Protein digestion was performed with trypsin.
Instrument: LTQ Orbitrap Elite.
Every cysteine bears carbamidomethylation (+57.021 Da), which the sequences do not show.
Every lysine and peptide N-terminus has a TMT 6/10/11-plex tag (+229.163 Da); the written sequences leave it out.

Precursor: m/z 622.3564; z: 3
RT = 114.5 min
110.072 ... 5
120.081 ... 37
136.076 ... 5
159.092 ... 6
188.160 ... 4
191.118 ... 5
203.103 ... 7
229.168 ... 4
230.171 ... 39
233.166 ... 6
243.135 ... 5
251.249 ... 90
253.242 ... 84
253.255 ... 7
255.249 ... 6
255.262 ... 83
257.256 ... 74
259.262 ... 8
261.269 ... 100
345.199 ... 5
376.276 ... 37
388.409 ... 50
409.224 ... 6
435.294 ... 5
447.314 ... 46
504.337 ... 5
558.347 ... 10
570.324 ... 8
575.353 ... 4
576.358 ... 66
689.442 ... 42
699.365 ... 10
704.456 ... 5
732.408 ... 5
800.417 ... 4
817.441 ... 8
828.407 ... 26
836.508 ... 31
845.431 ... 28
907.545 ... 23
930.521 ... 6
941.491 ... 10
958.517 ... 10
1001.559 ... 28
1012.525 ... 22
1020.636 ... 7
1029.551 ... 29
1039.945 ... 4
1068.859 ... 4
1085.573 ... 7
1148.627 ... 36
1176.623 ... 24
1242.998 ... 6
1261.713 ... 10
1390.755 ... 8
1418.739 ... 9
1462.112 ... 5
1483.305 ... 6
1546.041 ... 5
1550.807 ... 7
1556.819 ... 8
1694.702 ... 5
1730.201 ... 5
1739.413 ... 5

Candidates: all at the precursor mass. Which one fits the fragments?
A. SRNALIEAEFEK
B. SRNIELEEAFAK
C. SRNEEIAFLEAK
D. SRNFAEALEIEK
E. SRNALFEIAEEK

C fits best.

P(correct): 99%
Fragment annotation: 120.081 (Imm-F), 230.171 (whole tag), 376.276 (y1), 447.314 (y2), 558.347 (y3-H2O), 570.324 (b3-NH3), 576.358 (y3), 689.442 (y4), 699.365 (b4-NH3), 817.441 (a5), 828.407 (b5-NH3), 836.508 (y5), 845.431 (b5), 907.545 (y6), 930.521 (a6), 941.491 (b6-NH3), 958.517 (b6), 1001.559 (a7), 1012.525 (b7-NH3), 1020.636 (y7), 1029.551 (b7), 1148.627 (a8), 1176.623 (b8), 1390.755 (a10), 1418.739 (b10)